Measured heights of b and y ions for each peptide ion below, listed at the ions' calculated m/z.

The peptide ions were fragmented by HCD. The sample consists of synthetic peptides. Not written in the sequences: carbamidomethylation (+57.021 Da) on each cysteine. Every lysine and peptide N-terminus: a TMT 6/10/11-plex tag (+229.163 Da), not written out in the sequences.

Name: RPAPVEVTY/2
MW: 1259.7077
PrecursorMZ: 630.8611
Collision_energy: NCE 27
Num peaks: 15
182.081 12 y1
283.129 35 y2
375.745 6 b5++
382.197 2 y3
386.271 7 b1
440.266 57 b6++
489.800 62 b7++
540.324 100 b8++
554.361 5 b3
707.361 2 y6
750.482 6 b5
875.451 3 y8
879.525 39 b6
978.593 38 b7
1079.641 7 b8

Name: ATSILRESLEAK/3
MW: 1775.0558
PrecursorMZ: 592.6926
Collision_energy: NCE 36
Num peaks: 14
301.207 17 b1
376.276 50 y1
436.282 33 b6++
447.313 100 y2
489.287 33 b3
576.355 83 y3
602.371 83 b4
665.382 50 b10++
687.911 17 y10++
689.440 33 y4
715.455 33 b5
738.435 50 y11++
776.472 50 y5
905.514 33 y6

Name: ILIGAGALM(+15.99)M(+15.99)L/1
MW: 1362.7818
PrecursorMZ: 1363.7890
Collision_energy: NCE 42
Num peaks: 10
279.137 2 y2
343.254 100 b1
426.173 2 y3
456.338 89 b2
569.422 27 b3
626.444 29 b4
697.481 17 b5
754.502 28 b6
825.540 18 b7
938.624 4 b8

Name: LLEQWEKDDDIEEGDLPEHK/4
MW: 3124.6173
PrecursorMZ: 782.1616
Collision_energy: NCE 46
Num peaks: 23
257.171 49 y2++
321.692 5 y3++
343.254 49 b1
370.219 15 y4++
376.276 100 y1
456.338 25 b2
513.335 62 y2
585.381 35 b3
642.377 18 y3
693.413 5 b7++
713.440 28 b4
739.430 33 y4
750.927 9 b8++
808.440 10 b9++
852.514 3 y5
865.954 52 b10++
899.519 8 b5
917.457 2 b19+++
922.496 3 b11++
987.017 4 b12++
1024.562 1 y7
1028.561 8 b6
1137.562 3 b15++

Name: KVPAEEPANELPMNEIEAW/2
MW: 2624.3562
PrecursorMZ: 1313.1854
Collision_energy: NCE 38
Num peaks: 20
205.097 10 y1
276.134 7 y2
405.177 1 y3
587.428 92 b1
686.497 87 b2
697.906 47 b9++
762.427 100 b10++
783.549 1 b3
818.969 28 b11++
854.586 12 b4
867.496 1 b12++
983.629 24 b5
989.440 3 y8
1054.559 2 b15++
1112.672 44 b6
1209.724 2 b7
1280.761 6 b8
1394.804 7 b9
1523.847 18 b10
1636.931 9 b11

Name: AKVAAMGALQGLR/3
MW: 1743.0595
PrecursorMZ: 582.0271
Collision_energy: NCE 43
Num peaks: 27
175.119 73 y1
288.203 5 y2
301.207 27 b1
329.736 31 b2++
345.224 10 y3
379.270 33 b3++
414.789 53 b4++
450.308 55 b5++
473.283 10 y4
515.828 33 b6++
544.339 100 b7++
579.857 46 b8++
586.367 10 y5
636.399 8 b9++
657.404 6 y6
658.465 8 b2
714.426 25 y7
722.437 4 y12++
757.534 6 b3
828.571 9 b4
845.466 18 y8
899.608 9 b5
916.503 22 y9
987.540 30 y10
1030.648 4 b6
1086.609 22 y11
1158.707 8 b8

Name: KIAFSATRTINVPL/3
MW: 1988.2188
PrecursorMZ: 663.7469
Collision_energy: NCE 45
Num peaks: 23
132.102 3 y1
229.155 100 y2
294.218 36 b1++
350.760 19 b2++
386.278 24 b3++
459.812 14 b4++
503.328 22 b5++
538.847 21 b6++
555.350 2 y5
589.371 17 b7++
667.421 5 b8++
717.945 3 b9++
771.549 4 b3
774.487 4 b10++
831.509 14 b11++
913.547 1 y8
918.618 3 b4
1005.650 2 b5
1071.616 3 y10
1076.687 2 b6
1218.684 3 y11
1289.721 4 y12
1402.805 2 y13

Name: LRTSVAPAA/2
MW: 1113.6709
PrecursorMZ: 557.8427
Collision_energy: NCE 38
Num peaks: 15
161.092 7 y2
258.145 100 y3
329.182 11 y4
343.254 2 b1
344.221 15 b4++
393.755 18 b5++
429.274 70 b6++
477.800 70 b7++
513.319 46 b8++
600.403 1 b3
687.435 6 b4
772.431 2 y8
786.503 21 b5
857.541 55 b6
1025.630 1 b8

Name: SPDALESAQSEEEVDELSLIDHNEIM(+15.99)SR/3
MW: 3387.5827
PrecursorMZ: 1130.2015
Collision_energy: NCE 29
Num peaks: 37
175.119 18 y1
262.151 9 y2
317.202 45 b1
409.186 9 y3
451.711 27 y7++
509.225 18 y8++
522.270 18 y4
529.282 55 b3
565.767 9 y9++
600.319 27 b4
622.309 18 y10++
651.313 9 y5
665.825 27 y11++
713.403 64 b5
722.367 18 y12++
765.356 36 y6
786.888 18 y13++
842.446 91 b6
844.401 18 y14++
902.415 55 y7
929.478 45 b7
1000.515 73 b8
1017.442 82 y8
1128.573 100 b9
1215.605 27 b10
1243.610 27 y10
1312.624 9 b22++
1330.642 55 y11
1344.648 45 b11
1430.661 9 y25++
1434.167 9 b24++
1443.726 18 y12
1473.691 27 b12
1602.733 27 b13
1687.796 18 y14
1701.802 18 b14
1816.829 18 b15

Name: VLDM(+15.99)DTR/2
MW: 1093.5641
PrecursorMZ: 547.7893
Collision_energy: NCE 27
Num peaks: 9
175.119 3 y1
276.167 100 y2
329.239 4 b1
442.323 1 b2
538.229 8 y4
557.350 15 b3
766.340 1 y6
819.412 31 b5
920.460 1 b6